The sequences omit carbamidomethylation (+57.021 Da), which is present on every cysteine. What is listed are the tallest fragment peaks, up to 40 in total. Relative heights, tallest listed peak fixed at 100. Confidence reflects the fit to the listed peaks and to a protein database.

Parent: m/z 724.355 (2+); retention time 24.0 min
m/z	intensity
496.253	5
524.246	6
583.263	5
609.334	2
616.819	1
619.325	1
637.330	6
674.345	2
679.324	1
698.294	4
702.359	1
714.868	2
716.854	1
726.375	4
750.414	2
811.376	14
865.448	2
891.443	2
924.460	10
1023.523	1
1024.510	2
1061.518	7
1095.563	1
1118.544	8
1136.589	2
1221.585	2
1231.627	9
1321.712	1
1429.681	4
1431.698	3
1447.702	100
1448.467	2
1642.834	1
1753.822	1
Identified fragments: 583.263 y4+; 698.294 y5+ +D; 811.376 y6+ +L; 924.460 y7+ +I; 1061.518 y8+ +H; 1118.544 y9+ +G; 1231.627 y10+ +L; 524.246 b5+; 637.330 b6+ +I; 750.414 b7+ +L; 865.448 b8+ +D; 619.325 b6-H2O+; 496.253 a5+; 609.334 a6+; 1447.702 precursor+
Sequence: TDLGHILDFTCR (confidence 0.99)
Formula: C62H98N18O20S
Calculated monoisotopic mass: 1446.6925 Da
Matched intensity: 84%
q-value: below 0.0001
Taxon: Mus musculus
Precursor neutral mass: 1446.695 Da
Order not fixed by the main ion series: T1-D2, F9-R12

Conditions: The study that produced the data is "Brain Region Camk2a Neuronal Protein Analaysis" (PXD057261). Taxonomy: Mus musculus. Recorded for this sample: extract: BONCAT-labelled protein enrichment (DBCO beads). Protein digestion was performed with trypsin. The peptides were measured on timsTOF Pro.